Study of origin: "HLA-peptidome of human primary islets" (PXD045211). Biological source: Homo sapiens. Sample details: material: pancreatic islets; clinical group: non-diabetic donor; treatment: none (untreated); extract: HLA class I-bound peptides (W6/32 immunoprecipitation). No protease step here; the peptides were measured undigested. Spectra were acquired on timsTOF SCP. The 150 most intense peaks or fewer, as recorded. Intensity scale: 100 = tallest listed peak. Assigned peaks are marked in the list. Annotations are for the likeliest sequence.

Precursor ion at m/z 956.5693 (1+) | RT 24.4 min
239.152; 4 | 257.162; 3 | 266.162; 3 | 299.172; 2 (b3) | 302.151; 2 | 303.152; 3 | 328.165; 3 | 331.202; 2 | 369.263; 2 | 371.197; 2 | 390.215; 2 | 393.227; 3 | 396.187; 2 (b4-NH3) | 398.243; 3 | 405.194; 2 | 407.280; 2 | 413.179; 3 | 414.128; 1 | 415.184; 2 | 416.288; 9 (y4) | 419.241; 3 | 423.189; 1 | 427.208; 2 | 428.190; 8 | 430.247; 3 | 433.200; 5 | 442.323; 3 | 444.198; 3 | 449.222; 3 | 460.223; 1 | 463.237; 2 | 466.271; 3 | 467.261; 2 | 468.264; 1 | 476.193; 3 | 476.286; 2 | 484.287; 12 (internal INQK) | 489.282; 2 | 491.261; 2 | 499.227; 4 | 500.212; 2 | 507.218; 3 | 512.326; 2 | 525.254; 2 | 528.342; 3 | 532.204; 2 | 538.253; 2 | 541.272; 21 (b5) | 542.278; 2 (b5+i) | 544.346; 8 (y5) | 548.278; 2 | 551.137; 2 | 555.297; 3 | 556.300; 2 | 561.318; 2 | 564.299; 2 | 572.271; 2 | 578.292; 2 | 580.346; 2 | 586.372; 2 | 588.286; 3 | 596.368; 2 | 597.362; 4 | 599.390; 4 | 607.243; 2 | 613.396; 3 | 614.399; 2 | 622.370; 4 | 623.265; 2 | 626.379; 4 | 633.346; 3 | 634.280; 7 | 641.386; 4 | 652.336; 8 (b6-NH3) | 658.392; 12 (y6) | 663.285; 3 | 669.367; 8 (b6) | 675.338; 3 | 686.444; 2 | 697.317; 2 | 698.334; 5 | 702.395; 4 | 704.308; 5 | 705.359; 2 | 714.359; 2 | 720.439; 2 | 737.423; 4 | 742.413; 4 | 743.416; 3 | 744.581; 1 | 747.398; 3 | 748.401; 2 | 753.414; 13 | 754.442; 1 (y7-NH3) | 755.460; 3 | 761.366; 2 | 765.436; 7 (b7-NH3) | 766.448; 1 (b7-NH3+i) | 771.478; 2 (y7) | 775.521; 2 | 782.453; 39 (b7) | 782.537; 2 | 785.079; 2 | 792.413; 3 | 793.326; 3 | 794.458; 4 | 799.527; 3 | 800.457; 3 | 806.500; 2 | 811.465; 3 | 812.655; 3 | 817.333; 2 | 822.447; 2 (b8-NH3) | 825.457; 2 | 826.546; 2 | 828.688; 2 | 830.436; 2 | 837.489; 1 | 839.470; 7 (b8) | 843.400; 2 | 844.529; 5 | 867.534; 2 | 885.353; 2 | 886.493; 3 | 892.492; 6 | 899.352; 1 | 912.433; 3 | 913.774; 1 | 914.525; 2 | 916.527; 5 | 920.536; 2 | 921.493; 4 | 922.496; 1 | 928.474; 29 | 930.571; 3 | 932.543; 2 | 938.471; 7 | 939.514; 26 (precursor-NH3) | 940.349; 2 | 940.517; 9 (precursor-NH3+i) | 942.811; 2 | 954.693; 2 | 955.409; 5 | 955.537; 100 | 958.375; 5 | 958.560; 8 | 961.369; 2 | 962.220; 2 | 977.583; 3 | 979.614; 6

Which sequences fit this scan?
- GQINQKLGV | 99%

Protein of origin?
Small subunit processome component 20 homolog (UTP20, O75691), residues 1666 to 1674.